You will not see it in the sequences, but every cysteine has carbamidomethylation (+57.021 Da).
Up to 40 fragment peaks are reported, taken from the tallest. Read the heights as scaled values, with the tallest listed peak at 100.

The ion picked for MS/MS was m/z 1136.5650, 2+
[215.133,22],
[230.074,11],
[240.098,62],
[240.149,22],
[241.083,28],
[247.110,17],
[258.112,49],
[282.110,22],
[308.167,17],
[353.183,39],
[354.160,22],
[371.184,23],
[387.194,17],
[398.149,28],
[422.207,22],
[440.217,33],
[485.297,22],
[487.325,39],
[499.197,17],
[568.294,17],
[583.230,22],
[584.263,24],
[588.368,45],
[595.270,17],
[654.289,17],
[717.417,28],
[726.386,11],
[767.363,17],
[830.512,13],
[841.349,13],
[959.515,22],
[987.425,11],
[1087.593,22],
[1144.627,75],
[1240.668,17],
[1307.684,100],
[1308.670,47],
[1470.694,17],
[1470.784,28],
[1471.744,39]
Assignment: EQLSSGSLYYGQELETLGGIK - 0.90
Theoretical neutral mass: 2271.1271 Da; Mass error: -5.1 ppm; Backbone bonds with an ion: 8 of 20; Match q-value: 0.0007; Source protein: Transforming growth factor-beta-induced protein ig-h3 (LOC110504485, A0A8C7T6B6); Location: 434-454; Species: Oncorhynchus mykiss; Neutral mass: 2271.115 Da; Residues whose order the peaks leave open: E1-Q2, L3-Y9, Q12-E13, L17-K21
Identified fragments: 487.325 [y5], 588.368 [y6], 717.417 [y7], 830.512 [y8], 1087.593 [y10], 1144.627 [y11], 1307.684 [y12], 258.112 [b2], 240.098 [b2-H2O], 241.083 [b2-NH3], 353.183 [b3-H2O], 354.160 [b3-NH3], 440.217 [b4-H2O], 584.263 [b6-H2O]

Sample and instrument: The analysed material came from Oncorhynchus mykiss. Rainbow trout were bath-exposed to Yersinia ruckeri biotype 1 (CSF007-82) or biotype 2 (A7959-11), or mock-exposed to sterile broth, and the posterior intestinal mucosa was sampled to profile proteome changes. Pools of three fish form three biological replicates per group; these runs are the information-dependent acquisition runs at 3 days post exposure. Conditions of this sample: material: posterior intestinal mucosa; treatment: mock exposure (sterile tryptic soya broth); time: 3 days post exposure; extract: FASP tryptic digest. Proteolytic enzyme: trypsin. The measurements were made on TripleTOF 5600.